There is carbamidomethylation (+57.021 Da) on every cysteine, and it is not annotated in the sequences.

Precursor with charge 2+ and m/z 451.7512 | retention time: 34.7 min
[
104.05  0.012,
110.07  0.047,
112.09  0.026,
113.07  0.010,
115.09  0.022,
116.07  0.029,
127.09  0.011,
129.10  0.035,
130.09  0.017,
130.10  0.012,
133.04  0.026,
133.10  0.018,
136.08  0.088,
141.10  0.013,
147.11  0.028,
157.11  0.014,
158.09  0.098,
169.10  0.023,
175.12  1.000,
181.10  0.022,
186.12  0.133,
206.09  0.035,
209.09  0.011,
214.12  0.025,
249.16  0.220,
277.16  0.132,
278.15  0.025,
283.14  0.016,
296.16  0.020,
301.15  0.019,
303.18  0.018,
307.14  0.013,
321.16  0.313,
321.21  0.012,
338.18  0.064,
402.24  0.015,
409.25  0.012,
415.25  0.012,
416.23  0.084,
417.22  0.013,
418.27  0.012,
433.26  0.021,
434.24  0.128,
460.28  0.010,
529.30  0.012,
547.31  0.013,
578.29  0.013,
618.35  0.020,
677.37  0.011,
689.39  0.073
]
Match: NVAASAIEK
Estimated probability: 0.90
Modified residues: none
Theoretical neutral mass: 901.4869 Da
Precursor error: +1.1 ppm
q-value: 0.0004
Matched peaks:
m/z 147.11: y1
m/z 460.28: y4
m/z 547.31: y5
m/z 618.35: y6
m/z 689.39: y7
m/z 214.12: b2
m/z 129.10: y1-H2O
m/z 130.09: y1-NH3
m/z 529.30: y5-H2O
m/z 338.18: b4-H2O
m/z 186.12: a2

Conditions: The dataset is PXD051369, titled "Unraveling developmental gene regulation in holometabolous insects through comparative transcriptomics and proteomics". The sample was prepared from Bombyx mori. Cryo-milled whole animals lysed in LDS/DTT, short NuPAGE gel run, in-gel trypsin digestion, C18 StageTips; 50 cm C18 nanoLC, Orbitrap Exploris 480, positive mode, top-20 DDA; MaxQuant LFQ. Conditions of this sample: material: whole animal; time: pupa, day 3 post-pupation; stage: pupa. Digestion protease: trypsin. Spectra were acquired by HCD fragmentation; the instrument was Orbitrap Exploris 480.